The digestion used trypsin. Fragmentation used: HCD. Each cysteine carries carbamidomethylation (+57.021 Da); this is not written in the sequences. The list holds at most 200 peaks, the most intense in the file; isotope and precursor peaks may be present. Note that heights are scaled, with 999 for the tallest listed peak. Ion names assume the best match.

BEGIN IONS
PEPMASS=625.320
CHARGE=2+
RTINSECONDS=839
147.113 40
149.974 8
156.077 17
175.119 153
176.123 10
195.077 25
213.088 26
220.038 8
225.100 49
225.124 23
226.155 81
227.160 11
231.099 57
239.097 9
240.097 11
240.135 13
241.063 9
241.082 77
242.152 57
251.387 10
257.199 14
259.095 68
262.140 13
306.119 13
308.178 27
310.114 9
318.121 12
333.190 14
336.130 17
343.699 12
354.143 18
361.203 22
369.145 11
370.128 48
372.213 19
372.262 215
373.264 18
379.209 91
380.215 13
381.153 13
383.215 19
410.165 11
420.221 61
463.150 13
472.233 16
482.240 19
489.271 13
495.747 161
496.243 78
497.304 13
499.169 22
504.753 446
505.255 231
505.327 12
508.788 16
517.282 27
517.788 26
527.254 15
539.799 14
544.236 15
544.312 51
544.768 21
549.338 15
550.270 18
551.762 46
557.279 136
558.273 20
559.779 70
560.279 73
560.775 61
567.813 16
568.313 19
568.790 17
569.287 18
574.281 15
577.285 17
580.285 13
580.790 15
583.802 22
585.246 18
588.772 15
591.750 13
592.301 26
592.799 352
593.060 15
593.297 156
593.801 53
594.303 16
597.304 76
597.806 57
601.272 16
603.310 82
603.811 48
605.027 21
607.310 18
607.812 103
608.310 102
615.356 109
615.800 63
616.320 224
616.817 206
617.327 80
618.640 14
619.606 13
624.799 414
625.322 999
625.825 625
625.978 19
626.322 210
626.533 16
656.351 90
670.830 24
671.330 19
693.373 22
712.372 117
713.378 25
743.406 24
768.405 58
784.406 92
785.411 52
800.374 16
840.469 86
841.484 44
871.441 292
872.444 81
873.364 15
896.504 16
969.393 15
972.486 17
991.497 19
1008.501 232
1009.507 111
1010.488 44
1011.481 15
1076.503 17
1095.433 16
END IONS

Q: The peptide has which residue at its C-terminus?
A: Arginine, written R.

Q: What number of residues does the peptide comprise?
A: A total of 11 residues.

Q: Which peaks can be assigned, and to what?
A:
parent++ 625.322
parent++ M+1 625.825
y9++ 504.753
y8 871.441
y9 1008.501
y9++ M+1 505.255
parent-H2O++ 616.320
parent++ M+2 626.322
parent-H2O++ M+1 616.817
y9-H2O++ 495.747
y1 175.119
y5 557.279
y9 M+1 1009.507
y7 784.406
b3 379.209
y6 656.351
y8 M+1 872.444
y9-NH3++ 496.243
y10-H2O++ M+1 560.279
y10-H2O++ 559.779
y4 420.221
b2 242.152
y7 M+1 785.411
int(HS) 225.100
b2-NH3 225.124
b6 693.373
b3-H2O 361.203
y10++ M+1 569.287
y10++ 568.790
y3 333.190
b3 M+1 380.215
y1 M+1 176.123

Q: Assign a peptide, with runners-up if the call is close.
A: LQHSQVHSSAR
How sure: 99%

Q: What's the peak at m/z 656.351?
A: m/z 656.351 is due to y6, that is, the last 6 residues (VHSSAR), charge 1+.

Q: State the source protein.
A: Protein sprouty homolog 2 (SPRY2, O43597), residues 94 to 104.

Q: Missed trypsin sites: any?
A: Count: 0.